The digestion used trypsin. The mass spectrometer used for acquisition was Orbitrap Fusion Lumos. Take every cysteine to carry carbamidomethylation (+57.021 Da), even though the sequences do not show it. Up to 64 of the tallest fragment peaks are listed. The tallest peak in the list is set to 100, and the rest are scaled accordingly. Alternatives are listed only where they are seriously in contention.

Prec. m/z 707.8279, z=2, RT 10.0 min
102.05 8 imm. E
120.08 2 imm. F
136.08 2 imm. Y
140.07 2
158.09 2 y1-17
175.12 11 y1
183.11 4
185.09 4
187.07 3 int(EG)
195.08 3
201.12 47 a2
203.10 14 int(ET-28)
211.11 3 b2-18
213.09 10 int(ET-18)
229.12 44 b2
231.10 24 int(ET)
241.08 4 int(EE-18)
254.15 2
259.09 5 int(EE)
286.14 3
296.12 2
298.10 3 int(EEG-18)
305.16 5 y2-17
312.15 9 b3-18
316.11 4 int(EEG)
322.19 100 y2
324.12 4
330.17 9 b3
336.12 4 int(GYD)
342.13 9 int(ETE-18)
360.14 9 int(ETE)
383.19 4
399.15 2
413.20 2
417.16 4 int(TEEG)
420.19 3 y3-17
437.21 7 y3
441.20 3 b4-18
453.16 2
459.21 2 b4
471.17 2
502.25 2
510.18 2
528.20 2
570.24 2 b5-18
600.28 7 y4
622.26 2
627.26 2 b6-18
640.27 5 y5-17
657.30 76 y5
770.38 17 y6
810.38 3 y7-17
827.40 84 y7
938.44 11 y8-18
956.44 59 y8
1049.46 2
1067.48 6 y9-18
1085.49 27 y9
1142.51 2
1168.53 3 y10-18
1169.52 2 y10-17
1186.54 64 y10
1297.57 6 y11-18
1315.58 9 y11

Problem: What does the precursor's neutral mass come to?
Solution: First m/z − 1.00728, then × 2: 1413.641 Da.

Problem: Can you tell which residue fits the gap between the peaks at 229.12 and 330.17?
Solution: With a residue mass of 101.05, threonine (T) matches the gap of 101.05.

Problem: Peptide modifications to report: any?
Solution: No, none to report.

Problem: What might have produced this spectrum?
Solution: VETEEGIGYDFR, 99%

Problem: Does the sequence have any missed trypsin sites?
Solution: Zero.

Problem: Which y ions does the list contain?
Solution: y1, y2, y3, y4, y5, y6, y7, y8, y9, y10 and y11.

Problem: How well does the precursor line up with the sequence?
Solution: Computed m/z 707.8279, giving 0.0 ppm error.